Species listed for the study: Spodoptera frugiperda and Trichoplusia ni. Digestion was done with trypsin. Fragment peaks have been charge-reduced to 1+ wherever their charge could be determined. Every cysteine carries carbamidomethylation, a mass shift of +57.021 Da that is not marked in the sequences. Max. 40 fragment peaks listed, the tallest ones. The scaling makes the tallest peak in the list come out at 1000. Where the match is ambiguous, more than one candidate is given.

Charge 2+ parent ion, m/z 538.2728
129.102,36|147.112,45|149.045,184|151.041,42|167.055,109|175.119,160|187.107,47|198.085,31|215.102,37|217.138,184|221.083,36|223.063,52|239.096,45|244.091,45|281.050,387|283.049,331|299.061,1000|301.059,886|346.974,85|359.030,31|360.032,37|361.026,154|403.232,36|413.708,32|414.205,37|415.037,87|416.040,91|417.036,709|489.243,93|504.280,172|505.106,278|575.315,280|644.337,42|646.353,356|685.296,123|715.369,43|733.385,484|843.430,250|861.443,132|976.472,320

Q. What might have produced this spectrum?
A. VDQSAATLDR (99%)

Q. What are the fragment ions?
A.
  175.119 y1
  187.107 a2
  215.102 b2
  403.232 y3
  504.280 y4
  575.315 y5
  646.353 y6
  715.369 y7-H2O
  733.385 y7
  843.430 y8-H2O
  861.443 y8
  976.472 y9

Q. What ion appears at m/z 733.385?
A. m/z 733.385 = y7; the last 7 residues (SAATLDR), charge 1+.

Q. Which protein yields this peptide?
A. Moesin/ezrin/radixin homolog 1 (LOC113502799, A0A7E5WJI6, Trichoplusia ni), residues 610 to 619.